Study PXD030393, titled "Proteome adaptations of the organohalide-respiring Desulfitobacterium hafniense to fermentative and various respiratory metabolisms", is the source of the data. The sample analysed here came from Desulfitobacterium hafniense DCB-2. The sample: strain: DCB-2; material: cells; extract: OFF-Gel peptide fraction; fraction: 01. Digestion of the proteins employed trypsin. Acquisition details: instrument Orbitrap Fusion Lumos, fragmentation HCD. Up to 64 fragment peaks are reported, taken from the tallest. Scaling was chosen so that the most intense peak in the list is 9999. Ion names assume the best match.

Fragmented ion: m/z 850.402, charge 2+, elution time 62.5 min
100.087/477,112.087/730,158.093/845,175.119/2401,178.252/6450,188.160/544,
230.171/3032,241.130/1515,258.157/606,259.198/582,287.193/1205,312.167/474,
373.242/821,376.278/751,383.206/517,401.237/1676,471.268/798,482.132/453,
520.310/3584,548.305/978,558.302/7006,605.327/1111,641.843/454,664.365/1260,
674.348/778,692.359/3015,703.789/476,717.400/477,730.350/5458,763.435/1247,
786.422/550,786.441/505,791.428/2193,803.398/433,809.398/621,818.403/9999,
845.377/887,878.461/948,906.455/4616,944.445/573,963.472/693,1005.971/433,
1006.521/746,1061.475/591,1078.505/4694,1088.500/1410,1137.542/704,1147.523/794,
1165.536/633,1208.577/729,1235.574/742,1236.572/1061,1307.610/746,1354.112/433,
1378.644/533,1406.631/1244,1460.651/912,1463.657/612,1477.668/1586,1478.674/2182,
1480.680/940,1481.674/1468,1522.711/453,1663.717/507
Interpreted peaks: R-NH3 immonium = 112.087, y1-NH3 = 158.093, y1 = 175.119, cleaved tag = 230.171, y2-CH4SO = 258.157, a1 = 259.198, b1 = 287.193, a2 = 373.242, b2 = 401.237, y5-CH4SO = 471.268, a3 = 520.310, b3 = 548.305, y6-CH4SO = 558.302, b4 = 605.327, a5 = 664.365, b5-H2O = 674.348, b5 = 692.359, y8-CH4SO = 730.350, a6 = 763.435, b6 = 791.428, p-CH4SO++ = 818.403, y9-CH4SO = 845.377, a7 = 878.461, b7 = 906.455, y10-CH4SO = 944.445, b8 = 963.472, b9-NH3 = 1061.475, b9 = 1078.505, y12-CH4SO = 1088.500, a10 = 1137.542, b10-H2O = 1147.523, b10 = 1165.536, a11 = 1208.577, y13-CH4SO = 1235.574, b11 = 1236.572, b12 = 1307.610, b13 = 1378.644
Peptide matches:
* [TMT6plex]-GNFGSVDGDSAAAM[Oxidation]R, confident
Mods: a TMT 6/10/11-plex tag on the N-terminus and oxidation on M14 | Chemical formula: C66[13C]4H111N20[15N]O26S | Intensity explained: 73% | Bond coverage: 14 of 14 | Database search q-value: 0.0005 | Source protein: DNA gyrase subunit A (gyrA, B8FXX1) | Organism: Desulfitobacterium hafniense | Peptide ends: one end was not made by the enzyme | Residues the ladder does not order: none